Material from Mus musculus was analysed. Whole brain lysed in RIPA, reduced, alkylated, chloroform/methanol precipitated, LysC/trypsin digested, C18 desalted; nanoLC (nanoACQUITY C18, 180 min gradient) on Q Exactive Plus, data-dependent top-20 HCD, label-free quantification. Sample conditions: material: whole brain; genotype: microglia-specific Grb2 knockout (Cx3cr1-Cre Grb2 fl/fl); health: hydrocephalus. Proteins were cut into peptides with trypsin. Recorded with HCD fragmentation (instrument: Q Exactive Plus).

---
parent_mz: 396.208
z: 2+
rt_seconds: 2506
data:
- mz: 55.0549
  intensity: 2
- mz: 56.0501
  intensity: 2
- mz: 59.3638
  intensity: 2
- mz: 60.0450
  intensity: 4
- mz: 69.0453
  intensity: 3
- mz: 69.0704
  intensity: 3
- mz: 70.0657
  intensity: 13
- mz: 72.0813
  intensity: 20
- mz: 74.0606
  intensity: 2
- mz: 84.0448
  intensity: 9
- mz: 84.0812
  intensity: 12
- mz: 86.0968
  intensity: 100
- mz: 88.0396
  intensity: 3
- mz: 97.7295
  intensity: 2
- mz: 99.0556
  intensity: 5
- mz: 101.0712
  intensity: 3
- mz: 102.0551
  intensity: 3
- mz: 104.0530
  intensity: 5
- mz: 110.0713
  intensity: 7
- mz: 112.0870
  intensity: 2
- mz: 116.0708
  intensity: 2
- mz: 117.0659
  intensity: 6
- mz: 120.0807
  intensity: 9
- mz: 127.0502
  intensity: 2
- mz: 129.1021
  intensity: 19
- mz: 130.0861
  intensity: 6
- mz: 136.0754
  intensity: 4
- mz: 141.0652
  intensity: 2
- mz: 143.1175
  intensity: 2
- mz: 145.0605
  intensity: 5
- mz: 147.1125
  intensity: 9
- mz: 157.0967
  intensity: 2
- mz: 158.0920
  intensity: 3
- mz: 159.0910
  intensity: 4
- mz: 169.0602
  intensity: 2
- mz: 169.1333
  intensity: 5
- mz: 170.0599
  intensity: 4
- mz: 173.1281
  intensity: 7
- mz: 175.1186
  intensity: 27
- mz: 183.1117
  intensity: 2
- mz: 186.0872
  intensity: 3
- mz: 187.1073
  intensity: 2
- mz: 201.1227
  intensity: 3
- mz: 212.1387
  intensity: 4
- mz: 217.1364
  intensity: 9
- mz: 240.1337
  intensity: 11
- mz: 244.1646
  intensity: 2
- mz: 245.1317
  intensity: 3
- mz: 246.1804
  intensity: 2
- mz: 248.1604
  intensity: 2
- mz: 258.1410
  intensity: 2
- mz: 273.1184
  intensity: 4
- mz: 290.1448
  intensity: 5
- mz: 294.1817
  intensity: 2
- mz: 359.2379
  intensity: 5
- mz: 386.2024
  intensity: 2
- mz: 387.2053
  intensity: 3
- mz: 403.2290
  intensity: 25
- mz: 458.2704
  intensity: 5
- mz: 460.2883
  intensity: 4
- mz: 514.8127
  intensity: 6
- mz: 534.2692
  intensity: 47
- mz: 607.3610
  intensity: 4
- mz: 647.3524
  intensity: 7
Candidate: GSIMLDR
Est. probability: 0.75
Observed mass: 790.401 Da
Matched peaks:
175.1186 y1+
290.1448 y2+
403.2290 y3+
534.2692 y4+
647.3524 y5+
145.0605 b2+
258.1410 b3+
158.0920 y1-NH3+
273.1184 y2-NH3+
386.2024 y3-NH3+
127.0502 b2-H2O+
240.1337 b3-H2O+
117.0659 a2+
387.2053 precursor-H2O++
173.1281 int. SI-CO
183.1117 int. SI-H2O
201.1227 int. SI
217.1364 int. IM-CO
245.1317 int. IM
60.0450 imm S
86.0968 imm L/I
88.0396 imm D
104.0530 imm M
112.0870 imm R-NH3